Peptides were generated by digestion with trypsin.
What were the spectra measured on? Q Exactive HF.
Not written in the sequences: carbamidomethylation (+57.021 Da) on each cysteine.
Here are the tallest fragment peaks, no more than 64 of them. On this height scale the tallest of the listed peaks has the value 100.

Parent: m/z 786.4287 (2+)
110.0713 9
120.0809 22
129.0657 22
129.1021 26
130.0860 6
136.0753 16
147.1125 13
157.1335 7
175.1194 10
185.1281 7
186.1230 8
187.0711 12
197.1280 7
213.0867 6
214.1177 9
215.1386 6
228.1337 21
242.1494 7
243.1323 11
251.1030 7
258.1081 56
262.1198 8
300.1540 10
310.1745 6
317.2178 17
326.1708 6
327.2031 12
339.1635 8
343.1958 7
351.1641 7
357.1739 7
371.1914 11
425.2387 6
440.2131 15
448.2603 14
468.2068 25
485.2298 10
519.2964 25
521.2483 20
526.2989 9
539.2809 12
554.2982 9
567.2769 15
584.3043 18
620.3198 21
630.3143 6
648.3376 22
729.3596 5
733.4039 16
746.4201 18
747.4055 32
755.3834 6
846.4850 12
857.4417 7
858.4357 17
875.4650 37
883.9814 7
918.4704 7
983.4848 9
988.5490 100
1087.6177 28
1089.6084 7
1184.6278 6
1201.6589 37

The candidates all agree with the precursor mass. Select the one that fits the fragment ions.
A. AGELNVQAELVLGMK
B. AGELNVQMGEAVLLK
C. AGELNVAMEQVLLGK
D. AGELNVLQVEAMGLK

Chosen: D (AGELNVLQVEAMGLK). b and y ions with a match: 10 for A, 9 for B, 10 for C and 15 for D.

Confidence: 99%
Interpreted peaks: 147.1125: y1, 317.2178: y3, 448.2603: y4, 519.2964: y5, 648.3376: y6, 747.4055: y7, 875.4650: y8, 988.5490: y9, 1087.6177: y10, 1201.6589: y11, 129.0657: b2, 258.1081: b3, 371.1914: b4, 485.2298: b5, 584.3043: b6, 129.1021: y1-H2O, 130.0860: y1-NH3, 858.4357: y8-NH3, 1184.6278: y11-NH3, 468.2068: b5-NH3, 567.2769: b6-NH3, 343.1958: a4, 186.1230: internal-NV-CO, 187.0711: internal-GE, 214.1177: internal-NV, 215.1386: internal-EL-CO, 228.1337: internal-LN, 242.1494: internal-LQ, 243.1323: internal-EL, 300.1540: internal-GEL, 327.2031: internal-LNV, 339.1635: internal-ELN-H2O, 357.1739: internal-ELN